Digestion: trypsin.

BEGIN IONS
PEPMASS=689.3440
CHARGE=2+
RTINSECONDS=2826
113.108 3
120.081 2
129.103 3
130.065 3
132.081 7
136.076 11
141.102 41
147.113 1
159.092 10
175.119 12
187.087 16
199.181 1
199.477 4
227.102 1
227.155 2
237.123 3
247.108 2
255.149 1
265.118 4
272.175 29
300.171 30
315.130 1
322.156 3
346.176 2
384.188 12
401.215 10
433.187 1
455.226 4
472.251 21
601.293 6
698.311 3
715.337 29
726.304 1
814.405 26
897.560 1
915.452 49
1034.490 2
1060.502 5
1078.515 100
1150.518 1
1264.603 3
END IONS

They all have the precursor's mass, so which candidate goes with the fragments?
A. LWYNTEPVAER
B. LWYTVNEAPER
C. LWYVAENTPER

B
Matching the b and y ions to the spectrum gives 6 for A, 10 for B and 6 for C.

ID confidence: 0.99
Labelled peaks:
| m/z | ion |
|---|---|
| 175.119 | y(1) |
| 401.215 | y(3) |
| 472.251 | y(4) |
| 601.293 | y(5) |
| 715.337 | y(6) |
| 814.405 | y(7) |
| 915.452 | y(8) |
| 1078.515 | y(9) |
| 1264.603 | y(10) |
| 300.171 | b(2) |
| 384.188 | y(3)-NH3 |
| 455.226 | y(4)-NH3 |
| 698.311 | y(6)-NH3 |
| 1060.502 | y(9)-H2O |
| 272.175 | a(2) |
| 227.102 | int(PE) |
| 237.123 | int(YT-CO) |
| 247.108 | int(YT-H2O) |
| 265.118 | int(YT) |
| 315.130 | int(NEA) |
| 136.076 | Y immonium |
| 159.092 | W immonium |